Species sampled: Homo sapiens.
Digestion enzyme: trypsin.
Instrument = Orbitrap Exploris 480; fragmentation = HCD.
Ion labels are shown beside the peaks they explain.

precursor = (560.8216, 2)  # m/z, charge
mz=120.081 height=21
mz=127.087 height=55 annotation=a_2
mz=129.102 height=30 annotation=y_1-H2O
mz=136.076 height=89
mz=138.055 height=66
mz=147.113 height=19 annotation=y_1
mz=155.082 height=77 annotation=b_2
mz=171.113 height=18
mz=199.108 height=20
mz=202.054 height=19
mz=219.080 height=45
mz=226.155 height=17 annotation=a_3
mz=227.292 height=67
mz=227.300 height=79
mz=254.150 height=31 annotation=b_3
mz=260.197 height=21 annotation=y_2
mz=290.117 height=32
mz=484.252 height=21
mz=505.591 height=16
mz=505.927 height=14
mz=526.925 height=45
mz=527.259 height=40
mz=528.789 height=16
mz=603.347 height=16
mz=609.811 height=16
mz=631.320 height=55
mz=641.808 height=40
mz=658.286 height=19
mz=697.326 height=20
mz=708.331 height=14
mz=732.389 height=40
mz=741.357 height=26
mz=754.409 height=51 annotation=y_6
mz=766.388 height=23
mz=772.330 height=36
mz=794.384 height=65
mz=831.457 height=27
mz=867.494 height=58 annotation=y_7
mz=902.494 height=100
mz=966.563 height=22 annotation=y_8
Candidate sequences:
1. GPVLQ[+0.9840]LHDLK (confidence 98%)
Formula: C51H85N13O15 | Precursor error: -0.1 ppm | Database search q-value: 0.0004 | Taxon: Homo sapiens | Observed mass: 1119.629 Da